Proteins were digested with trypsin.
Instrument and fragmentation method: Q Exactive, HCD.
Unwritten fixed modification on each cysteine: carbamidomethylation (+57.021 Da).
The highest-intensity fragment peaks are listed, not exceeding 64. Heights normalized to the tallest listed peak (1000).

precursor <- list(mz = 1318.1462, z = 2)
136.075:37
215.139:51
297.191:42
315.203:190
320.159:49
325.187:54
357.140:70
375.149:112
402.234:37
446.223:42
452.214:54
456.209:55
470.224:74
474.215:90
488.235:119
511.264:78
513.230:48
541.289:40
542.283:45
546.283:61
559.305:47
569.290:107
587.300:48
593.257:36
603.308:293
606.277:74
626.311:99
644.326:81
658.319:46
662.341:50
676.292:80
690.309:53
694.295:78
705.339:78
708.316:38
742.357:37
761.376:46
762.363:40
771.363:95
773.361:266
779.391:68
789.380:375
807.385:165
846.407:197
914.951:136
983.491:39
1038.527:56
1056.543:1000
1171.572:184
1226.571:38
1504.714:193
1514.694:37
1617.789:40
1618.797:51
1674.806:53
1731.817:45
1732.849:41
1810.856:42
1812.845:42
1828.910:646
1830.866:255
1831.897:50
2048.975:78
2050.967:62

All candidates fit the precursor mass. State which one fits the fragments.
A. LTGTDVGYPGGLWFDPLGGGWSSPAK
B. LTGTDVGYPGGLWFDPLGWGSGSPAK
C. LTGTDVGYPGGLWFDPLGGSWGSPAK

Best fit: B

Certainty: 0.99
Fragment assignments: 136.075 -> immonium Y, 215.139 -> b2, 297.191 -> y3-18, 315.203 -> y3, 320.159 -> VGY internal, 325.187 -> PGGL internal, 375.149 -> TGTD internal, 402.234 -> y4, 470.224 -> b5-18, 488.235 -> b5, 511.264 -> PGGLW internal, 546.283 -> y6, 559.305 -> a6, 569.290 -> b6-18, 587.300 -> b6, 603.308 -> y7, 626.311 -> b7-18, 644.326 -> b7, 771.363 -> y8-18, 779.391 -> a8, 789.380 -> y8, 807.385 -> b8, 846.407 -> y9, 914.951 -> y18^2, 1038.527 -> y11-18, 1056.543 -> y11, 1171.572 -> y12, 1504.714 -> y14, 1617.789 -> y15, 1618.797 -> y15 M+1, 1674.806 -> y16, 1731.817 -> y17, 1810.856 -> y18-18, 1828.910 -> y18, 2048.975 -> y20